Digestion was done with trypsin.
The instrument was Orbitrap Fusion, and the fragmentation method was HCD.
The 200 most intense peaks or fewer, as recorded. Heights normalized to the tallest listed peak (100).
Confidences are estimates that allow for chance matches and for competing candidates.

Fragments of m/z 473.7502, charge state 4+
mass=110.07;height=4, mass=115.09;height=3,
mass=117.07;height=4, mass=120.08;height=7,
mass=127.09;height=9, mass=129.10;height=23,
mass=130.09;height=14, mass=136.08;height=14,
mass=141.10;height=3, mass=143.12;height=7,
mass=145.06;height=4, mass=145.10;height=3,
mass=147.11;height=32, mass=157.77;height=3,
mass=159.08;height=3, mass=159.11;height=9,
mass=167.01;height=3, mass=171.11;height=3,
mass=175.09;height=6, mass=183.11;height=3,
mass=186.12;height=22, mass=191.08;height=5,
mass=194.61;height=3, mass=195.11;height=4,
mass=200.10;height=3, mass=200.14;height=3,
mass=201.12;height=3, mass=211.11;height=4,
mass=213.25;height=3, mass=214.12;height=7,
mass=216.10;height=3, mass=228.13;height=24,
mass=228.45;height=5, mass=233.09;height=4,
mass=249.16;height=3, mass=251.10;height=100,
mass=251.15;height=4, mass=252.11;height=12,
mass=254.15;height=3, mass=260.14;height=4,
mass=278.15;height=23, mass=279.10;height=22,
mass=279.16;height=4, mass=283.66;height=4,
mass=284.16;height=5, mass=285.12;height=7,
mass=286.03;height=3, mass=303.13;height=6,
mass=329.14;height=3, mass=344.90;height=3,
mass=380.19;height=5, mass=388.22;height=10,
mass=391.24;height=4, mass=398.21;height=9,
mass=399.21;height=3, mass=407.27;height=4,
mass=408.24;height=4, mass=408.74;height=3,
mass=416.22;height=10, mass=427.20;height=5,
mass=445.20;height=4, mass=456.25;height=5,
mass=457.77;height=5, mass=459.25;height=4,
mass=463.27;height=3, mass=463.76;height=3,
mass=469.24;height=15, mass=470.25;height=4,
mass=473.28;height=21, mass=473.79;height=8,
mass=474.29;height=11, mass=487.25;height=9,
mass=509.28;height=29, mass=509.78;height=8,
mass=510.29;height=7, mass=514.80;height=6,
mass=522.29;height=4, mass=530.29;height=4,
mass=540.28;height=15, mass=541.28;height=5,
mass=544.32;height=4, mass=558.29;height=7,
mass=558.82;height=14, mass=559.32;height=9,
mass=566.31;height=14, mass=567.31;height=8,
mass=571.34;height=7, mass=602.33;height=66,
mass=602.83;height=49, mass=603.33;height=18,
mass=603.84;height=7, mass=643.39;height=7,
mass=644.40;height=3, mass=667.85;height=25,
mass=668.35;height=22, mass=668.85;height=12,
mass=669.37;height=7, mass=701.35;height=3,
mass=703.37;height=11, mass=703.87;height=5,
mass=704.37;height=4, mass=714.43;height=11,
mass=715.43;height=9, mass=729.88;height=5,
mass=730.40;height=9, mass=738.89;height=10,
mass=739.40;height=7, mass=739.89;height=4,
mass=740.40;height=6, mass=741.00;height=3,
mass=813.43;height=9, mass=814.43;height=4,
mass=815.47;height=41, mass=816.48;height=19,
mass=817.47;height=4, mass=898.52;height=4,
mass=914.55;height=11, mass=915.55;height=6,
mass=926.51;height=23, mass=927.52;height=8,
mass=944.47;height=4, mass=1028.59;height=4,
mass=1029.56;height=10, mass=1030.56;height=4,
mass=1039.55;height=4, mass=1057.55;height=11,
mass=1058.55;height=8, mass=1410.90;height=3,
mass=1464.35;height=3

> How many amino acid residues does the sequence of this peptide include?
It has 18 residues.

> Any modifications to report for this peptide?
None.

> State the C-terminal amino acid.
That is lysine (K).

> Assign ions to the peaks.
602.33 (y10++), 602.83 (y10++ 13C), 147.11 (y1), 509.28 (y8++), 667.85 (y11++), 129.10 (y1-H2O), 278.15 (y2), 668.35 (y11++ 13C), 469.24 (b6-H2O), 540.28 (b7-H2O), 130.09 (y1-NH3), 558.82 (y9++), 668.85 (y11++ 13C2), 703.37 (y12++), 416.22 (b5), 738.89 (y13++), 388.22 (a5), 487.25 (b6), 559.32 (y9++ 13C), 398.21 (b5-H2O), 509.78 (y8++ 13C), 558.29 (b7), 510.29 (y8++ 13C2), 739.40 (y13++ 13C), 285.12 (b4-H2O), 303.13 (b4), 541.28 (b7-H2O 13C), 703.87 (y12++ 13C), 729.88 (y13-H2O++), 704.37 (y12++ 13C2), 117.07 (a2), 530.29 (a7), 739.89 (y13++ 13C2), 279.16 (y2 13C), 260.14 (y2-H2O), 145.06 (b2), 391.24 (y3), 459.25 (a6), 216.10 (int GTG)

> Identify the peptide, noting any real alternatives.
SGTGIAAMSVMRPELIMK
Reliability: very high, 99%
Alternative assignments: n/a
Likely interfering peptide: DYLNVTAVHLFK, charge 3, m/z 473.93; its peaks: 279.10 (b2), 407.27 (y3), 544.32 (y4), 643.39 (y5), 714.43 (y6), 815.47 (y7), 914.55 (y8), 1028.59 (y9)